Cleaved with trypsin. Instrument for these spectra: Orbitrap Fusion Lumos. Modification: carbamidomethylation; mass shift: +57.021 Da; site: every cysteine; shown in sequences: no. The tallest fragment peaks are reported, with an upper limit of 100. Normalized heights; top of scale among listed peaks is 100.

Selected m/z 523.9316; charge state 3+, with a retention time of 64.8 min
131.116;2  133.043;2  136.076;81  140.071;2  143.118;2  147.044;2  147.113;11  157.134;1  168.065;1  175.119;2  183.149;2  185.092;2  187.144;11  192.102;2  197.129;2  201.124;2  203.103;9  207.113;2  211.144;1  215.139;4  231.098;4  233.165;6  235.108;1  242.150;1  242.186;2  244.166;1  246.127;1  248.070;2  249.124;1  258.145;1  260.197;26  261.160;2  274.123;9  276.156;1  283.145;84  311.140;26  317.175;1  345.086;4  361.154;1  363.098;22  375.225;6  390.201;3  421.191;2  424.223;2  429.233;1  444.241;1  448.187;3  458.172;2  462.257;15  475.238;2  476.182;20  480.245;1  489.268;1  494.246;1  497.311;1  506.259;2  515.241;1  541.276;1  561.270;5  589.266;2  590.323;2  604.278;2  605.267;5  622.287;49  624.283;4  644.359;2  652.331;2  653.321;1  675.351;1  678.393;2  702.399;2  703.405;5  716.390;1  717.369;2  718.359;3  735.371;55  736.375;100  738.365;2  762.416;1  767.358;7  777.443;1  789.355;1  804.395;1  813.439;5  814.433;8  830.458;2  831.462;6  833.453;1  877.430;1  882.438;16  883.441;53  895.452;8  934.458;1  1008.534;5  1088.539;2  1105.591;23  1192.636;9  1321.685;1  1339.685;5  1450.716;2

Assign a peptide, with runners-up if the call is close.
TEFSPLKDYVNEK - 99%

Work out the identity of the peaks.
147.11 = y1, 276.16 = y2, 390.20 = y3, 489.27 = y4, 652.33 = y5, 767.36 = y6, 895.45 = y7, 1008.53 = y8, 1105.59 = y9, 1339.69 = y11, 231.10 = b2, 258.15 = y2-H2O, 1321.69 = y11-H2O, 1450.72 = y12-H2O, 203.10 = a2, 506.26 = internal KDYV, 136.08 = Y immonium